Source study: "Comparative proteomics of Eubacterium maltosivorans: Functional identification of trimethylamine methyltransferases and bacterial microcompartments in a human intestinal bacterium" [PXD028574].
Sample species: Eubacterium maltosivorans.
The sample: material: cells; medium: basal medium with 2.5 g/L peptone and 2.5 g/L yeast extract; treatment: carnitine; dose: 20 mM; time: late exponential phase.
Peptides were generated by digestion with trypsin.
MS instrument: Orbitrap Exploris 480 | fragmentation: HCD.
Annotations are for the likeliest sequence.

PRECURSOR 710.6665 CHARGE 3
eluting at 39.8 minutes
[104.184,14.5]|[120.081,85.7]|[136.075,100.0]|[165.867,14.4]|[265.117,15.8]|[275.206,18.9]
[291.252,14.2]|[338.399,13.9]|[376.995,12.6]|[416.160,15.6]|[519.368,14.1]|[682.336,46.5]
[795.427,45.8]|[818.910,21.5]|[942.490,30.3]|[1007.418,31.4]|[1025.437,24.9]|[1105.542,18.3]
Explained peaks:
  275.206 y2 +KK
  682.336 y5 +DEY
  795.427 y6 +L
  942.490 y7 +F
  1105.542 y8 +Y
  1025.437 b8
  1007.418 b8-H2O
  265.117 a2
  120.081 immonium F
  136.075 immonium Y
Candidates:
1. EYYDHVFAYFLDEYKK (90%)
Calculated mass: 2128.9782 Da | Precursor mass error: -0.3 ppm | Share of listed intensity explained: 78% | Cleavages seen: 5 of 15 | Stretches of unproven order: E1-A8, D12-Y14